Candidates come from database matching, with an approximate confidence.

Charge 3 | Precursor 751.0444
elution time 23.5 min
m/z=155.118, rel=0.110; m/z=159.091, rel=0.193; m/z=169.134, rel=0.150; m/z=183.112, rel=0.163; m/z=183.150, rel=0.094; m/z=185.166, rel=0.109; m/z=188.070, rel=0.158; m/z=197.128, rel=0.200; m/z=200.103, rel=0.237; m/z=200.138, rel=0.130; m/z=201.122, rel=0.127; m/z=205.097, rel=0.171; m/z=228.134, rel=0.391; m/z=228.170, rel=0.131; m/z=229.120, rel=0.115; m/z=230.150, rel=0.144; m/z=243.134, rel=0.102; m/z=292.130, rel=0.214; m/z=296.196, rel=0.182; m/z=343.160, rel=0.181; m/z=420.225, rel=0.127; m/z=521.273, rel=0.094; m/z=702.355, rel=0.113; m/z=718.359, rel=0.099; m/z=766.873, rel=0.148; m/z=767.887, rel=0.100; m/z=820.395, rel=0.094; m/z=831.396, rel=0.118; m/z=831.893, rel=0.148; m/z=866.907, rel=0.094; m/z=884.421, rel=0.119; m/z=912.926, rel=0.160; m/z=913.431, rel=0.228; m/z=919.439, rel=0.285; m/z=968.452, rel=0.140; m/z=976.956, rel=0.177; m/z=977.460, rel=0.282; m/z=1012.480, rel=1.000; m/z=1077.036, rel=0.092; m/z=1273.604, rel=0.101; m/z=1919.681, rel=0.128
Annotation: 205.097 is y1+ +W, 292.130 is y2+ +S, 766.873 is y13++, 831.396 is y14++ +E, 912.926 is y15++ +Y, 976.956 is y16++ +Q, 1012.480 is y17++ +A, 228.170 is b2+ +VK, 968.452 is y16-NH3++, 159.091 is immonium W, 831.893 is y14++ 13C, 913.431 is y15++ 13C, 977.460 is y16++ 13C
Candidate: VKAQYEEIAQRSRAEAESW - 90%
Modifications: none | Calculated monoisotopic mass: 2250.1029 Da | Error: +3.8 ppm | Backbone bonds with an ion: 7 of 18 | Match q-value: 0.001

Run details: The sample analysed here came from Medicago x varia. Peptides from in vitro digestion extracted as in published meat-digestion protocol; identification by high-resolution LC-MS/MS (LTQ Orbitrap Velos, Q Exactive HF), label-free quantitation of peptidomic and proteomic data. Enzyme: none (no digestion step).